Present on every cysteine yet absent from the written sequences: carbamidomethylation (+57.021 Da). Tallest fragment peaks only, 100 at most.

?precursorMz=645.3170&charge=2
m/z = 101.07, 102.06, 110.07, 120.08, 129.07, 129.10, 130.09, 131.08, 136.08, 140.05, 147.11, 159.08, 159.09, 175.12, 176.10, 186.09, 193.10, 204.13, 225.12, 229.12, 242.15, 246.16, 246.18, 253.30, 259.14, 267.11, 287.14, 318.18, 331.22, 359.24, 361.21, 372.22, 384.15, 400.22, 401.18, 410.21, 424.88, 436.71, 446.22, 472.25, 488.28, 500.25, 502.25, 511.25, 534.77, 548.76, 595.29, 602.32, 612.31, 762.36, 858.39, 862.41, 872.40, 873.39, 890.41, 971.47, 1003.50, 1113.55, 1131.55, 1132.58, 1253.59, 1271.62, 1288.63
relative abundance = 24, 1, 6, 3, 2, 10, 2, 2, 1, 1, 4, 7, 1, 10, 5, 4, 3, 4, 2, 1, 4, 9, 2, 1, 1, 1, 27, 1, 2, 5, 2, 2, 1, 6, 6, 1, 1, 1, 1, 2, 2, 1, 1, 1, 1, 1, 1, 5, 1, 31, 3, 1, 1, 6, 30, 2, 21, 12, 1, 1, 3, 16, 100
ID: TGQLQCNEIAR
ID confidence: confident
PTMs: only the fixed ones
Elemental formula: C51H88N18O19S
Calculated monoisotopic mass: 1288.6194 Da
Error: +0.0 ppm
Intensity explained: 52%
Bonds covered: 9 of 10
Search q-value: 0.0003
Protein: Gelsolin-like domain-containing protein (NEMVEDRAFT_v1g243391, A7S7K4)
Residues whose order the peaks leave open: T1-G2
What each peak is: Imm-Q = 101.07 | Imm-E = 102.06 | a2 = 131.08 | b2 = 159.08 | y1 = 175.12 | int GQ = 186.09 | int QL = 242.15 | y2 = 246.16 | a3 = 259.14 | b3 = 287.14 | y3 = 359.24 | a4 = 372.22 | b4 = 400.22 | y7-H2O^2 = 436.71 | y4 = 488.28 | y8^2 = 502.25 | b5-NH3 = 511.25 | y5 = 602.32 | y6 = 762.36 | y7-H2O = 872.40 | y7-NH3 = 873.39 | y7 = 890.41 | y8 = 1003.50 | y9-H2O = 1113.55 | y9 = 1131.55

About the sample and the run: Species sampled: Nematostella vectensis. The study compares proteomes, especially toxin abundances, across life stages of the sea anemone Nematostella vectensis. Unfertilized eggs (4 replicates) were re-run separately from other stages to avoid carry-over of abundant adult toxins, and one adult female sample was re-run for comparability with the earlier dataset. The proteins underwent trypsin digestion. Spectrometer: Q Exactive. Charge deconvolution was applied to those fragments whose charge was readable.